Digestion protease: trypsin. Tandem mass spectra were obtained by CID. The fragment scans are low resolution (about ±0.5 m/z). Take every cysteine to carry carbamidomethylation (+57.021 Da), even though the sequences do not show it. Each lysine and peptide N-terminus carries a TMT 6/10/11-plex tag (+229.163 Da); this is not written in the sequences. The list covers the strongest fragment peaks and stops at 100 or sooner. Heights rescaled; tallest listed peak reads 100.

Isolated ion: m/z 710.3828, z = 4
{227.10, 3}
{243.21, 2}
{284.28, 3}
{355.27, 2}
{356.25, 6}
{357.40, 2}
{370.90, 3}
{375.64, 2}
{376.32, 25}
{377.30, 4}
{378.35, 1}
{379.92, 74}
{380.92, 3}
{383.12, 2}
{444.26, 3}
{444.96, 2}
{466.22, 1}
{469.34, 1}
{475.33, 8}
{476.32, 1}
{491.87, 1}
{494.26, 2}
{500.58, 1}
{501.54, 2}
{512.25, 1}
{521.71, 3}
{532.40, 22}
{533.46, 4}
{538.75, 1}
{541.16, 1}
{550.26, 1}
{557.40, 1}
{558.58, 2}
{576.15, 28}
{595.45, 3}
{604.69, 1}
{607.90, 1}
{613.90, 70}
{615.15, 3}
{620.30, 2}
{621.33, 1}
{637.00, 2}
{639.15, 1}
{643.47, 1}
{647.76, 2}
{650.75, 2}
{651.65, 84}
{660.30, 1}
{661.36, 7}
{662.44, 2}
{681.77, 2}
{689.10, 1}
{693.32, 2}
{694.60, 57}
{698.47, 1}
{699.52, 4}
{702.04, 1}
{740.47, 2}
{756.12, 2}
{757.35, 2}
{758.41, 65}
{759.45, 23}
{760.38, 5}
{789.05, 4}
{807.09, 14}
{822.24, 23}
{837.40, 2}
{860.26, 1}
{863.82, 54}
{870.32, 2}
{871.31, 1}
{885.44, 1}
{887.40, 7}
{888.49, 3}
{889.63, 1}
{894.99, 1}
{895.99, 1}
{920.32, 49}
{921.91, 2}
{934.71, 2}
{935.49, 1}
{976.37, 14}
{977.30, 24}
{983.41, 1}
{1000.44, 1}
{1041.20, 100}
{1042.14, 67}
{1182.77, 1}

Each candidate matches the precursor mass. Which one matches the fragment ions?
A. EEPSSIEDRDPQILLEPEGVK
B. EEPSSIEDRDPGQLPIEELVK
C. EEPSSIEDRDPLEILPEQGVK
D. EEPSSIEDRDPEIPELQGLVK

A - EEPSSIEDRDPQILLEPEGVK. b and y ions matched in the spectrum: 20 for A, 6 for B, 15 for C and 10 for D.

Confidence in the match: secure
Peak annotations:
376.32  y1+
377.30  y1+ isotope
379.92  y5++
444.26  y6++
475.33  y2+
476.32  y2+ isotope
532.40  y3+
533.46  y3+ isotope
661.36  y4+
662.44  y4+ isotope
694.60  b10++
758.41  y5+
807.09  b12++
863.82  b13++
887.40  y6+
888.49  y6+ isotope
920.32  b14++
976.37  b15++
1041.20  b16++